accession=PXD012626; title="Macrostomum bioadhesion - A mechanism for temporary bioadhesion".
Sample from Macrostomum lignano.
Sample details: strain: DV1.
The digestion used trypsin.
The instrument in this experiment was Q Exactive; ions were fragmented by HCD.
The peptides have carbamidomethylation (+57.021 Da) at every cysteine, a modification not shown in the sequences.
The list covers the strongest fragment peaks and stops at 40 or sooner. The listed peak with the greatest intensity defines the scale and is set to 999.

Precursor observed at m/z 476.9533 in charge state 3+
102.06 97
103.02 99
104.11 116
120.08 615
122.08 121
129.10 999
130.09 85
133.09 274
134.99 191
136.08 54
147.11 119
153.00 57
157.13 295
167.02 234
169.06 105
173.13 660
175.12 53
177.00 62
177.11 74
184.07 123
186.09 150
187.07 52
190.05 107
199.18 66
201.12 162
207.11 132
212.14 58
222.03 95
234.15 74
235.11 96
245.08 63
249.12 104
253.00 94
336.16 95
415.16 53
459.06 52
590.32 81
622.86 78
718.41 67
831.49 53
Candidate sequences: {"AIKDAVLKDLQSK": "90%"}
Monoisotopic mass: 1427.8348 Da; Precursor mass error: +2.3 ppm; Share of listed intensity explained: 30%; Bonds covered: 6 of 12; Observed mass: 1427.838 Da; Residues the ladder does not order: A1-I2, K3-V6, D9-Q11
Labelled peaks:
  129.10 y1-H2O+
  130.09 y1-NH3+
  147.11 y1+
  157.13 a2+
  234.15 y2+
  590.32 y5+
  622.86 y11++
  718.41 y6+
  831.49 y7+